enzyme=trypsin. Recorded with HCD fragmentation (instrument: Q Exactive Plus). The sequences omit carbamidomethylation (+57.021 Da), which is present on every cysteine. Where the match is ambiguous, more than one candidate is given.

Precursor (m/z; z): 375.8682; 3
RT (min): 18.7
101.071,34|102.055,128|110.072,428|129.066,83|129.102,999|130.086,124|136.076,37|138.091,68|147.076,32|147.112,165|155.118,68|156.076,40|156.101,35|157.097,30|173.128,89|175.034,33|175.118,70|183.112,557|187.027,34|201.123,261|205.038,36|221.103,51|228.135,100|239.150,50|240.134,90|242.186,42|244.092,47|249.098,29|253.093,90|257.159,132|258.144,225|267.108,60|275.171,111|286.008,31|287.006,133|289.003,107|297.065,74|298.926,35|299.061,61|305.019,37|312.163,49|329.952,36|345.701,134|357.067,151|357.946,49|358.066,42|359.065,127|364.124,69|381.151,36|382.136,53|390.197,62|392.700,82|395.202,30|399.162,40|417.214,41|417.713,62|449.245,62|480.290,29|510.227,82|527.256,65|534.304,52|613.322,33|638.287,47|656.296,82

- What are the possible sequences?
  1. EVLKEHDQK (very strong)

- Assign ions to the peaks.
  101.07 immonium Q
102.06 a1
110.07 immonium H
129.10 y1-H2O
130.09 y1-NH3
138.09 y2(2+)
147.11 y1
201.12 a2
257.16 y2-H2O
258.14 y2-NH3
275.17 y2
364.12 internal EHD-H2O
381.15 internal HDQ
382.14 internal EHD
390.20 y3
392.70 y6(2+)
395.20 internal KEH
417.21 b7-H2O(2+)
449.25 y7(2+)
510.23 y4-NH3
527.26 y4
638.29 y5-H2O
656.30 y5